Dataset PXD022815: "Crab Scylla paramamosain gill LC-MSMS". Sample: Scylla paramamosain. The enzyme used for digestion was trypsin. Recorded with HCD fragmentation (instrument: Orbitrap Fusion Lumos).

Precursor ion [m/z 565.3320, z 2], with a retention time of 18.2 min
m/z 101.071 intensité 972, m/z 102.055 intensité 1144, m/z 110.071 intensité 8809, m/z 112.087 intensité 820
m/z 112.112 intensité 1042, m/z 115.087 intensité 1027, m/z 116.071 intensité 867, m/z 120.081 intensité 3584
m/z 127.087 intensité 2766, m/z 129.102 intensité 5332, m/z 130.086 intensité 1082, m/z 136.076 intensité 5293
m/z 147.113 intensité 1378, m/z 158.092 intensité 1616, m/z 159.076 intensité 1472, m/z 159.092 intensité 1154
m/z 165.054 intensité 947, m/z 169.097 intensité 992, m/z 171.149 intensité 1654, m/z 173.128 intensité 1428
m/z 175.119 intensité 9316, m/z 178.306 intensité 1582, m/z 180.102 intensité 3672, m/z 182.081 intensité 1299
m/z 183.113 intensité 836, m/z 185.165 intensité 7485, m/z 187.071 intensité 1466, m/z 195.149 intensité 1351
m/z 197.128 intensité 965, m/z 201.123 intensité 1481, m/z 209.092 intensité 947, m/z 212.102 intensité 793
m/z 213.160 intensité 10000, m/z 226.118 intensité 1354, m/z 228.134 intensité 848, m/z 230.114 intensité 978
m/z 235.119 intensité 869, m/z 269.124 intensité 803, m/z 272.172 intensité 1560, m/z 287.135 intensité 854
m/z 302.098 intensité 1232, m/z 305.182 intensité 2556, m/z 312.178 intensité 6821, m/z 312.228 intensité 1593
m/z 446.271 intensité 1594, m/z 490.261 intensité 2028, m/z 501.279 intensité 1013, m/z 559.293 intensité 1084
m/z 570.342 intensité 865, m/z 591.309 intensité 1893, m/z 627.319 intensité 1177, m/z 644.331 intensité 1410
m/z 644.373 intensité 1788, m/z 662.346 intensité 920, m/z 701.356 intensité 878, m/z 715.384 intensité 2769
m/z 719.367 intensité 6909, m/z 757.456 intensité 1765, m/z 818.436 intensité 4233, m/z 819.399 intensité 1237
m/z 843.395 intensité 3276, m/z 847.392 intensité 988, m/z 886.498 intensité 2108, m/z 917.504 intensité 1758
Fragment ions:
y1: 147.113
y3: 305.182
y5: 490.261
y6: 591.309
y7: 662.346
y8: 719.367
y9: 818.436
y10: 917.504
b2: 213.160
b3: 312.228
y1-H2O: 129.102
y1-NH3: 130.086
y7-H2O: 644.331
y8-H2O: 701.356
b2-H2O: 195.149
a2: 185.165
internal GAT-H2O: 212.102
internal VGA: 228.134
internal GAT: 230.114
internal TGQ-H2O: 269.124
internal TGQ: 287.135
imm Q: 101.071
Proposed peptide: VLVVGATGQTGK
Reliability: very strong
PTMs: none
Chemical formula: C49H88N14O16
Calculated mass: 1128.6503 Da
Explained intensity: 39%
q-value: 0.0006
Species: Scylla paramamosain
Observed mass: 1128.649 Da